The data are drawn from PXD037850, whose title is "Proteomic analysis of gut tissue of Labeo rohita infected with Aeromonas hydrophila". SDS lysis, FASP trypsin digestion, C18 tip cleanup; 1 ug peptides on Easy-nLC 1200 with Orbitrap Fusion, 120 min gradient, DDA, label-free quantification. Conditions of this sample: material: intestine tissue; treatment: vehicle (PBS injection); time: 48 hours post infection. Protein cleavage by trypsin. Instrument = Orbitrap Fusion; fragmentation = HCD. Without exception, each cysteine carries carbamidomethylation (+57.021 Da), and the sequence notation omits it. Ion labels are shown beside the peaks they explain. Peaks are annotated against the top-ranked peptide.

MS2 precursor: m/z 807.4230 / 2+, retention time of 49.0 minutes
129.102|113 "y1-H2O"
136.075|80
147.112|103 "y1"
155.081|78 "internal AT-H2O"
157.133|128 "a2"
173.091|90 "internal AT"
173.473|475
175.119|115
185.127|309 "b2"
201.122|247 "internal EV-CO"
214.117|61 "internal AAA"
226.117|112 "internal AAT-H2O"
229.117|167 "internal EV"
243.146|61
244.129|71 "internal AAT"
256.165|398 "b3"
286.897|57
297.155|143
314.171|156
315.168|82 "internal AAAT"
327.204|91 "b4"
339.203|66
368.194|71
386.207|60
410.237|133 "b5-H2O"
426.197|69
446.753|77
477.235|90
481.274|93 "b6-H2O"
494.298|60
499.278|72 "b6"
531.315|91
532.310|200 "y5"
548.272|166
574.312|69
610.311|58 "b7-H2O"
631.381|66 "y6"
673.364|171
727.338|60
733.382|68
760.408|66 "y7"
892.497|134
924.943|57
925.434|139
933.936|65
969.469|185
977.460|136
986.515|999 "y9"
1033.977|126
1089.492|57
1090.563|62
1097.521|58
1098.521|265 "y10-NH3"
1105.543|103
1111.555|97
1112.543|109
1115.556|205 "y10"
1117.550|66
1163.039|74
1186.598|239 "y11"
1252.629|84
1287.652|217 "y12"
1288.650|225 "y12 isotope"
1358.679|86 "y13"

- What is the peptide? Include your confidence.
  * LAAATAEPEEVGSQIK - 99%